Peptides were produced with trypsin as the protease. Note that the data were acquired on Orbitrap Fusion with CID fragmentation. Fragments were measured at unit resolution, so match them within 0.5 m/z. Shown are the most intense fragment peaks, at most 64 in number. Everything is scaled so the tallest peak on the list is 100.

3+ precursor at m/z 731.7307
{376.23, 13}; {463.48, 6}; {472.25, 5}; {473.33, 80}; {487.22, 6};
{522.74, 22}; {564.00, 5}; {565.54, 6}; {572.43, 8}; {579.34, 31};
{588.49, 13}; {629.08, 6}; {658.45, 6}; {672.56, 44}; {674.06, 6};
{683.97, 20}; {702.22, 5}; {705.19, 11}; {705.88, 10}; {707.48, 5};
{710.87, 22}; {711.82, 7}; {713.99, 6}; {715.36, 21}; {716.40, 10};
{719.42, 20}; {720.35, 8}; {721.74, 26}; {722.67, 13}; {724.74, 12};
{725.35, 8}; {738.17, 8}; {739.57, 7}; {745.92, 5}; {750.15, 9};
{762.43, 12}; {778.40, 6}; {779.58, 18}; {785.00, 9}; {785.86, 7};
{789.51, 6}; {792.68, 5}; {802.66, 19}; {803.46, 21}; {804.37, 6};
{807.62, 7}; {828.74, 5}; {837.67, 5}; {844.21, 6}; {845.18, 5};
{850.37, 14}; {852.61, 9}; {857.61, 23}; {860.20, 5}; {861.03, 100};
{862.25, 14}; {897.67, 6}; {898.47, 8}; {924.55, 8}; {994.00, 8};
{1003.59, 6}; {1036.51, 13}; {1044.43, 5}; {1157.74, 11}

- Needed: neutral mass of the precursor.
  Subtract 1.00728 from the m/z and multiply the result by 3: 2192.170 Da.

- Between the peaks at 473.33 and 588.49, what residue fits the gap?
  Taking the difference yields 115.16, in agreement with aspartate (D), residue mass 115.03.

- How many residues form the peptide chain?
  14 residues.

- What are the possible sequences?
  (tmt)-RMNTLQAIWMMDPK(tmt)
Conf.: secure, 99%

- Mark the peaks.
  y1 +K(tmt) = 376.23 | y2 +P = 473.33 | y3 +D = 588.49 | y4 +M = 719.42 | y5 +M = 850.37 | y6 +W = 1036.51 | b7^2 = 522.74 | b8 +I = 1157.74 | b8^2 = 579.34 | b9^2 +W = 672.56 | b10^2 +M = 738.17 | b11^2 +M = 803.46 | b12^2 +D = 861.03 | b4-17 = 715.36 | b4-17 M+1 = 716.40 | y4 M+1 = 720.35

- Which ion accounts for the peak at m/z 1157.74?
  Ion b8 is the peak at m/z 1157.74: the first 8 residues (RMNTLQAI), charge 1+.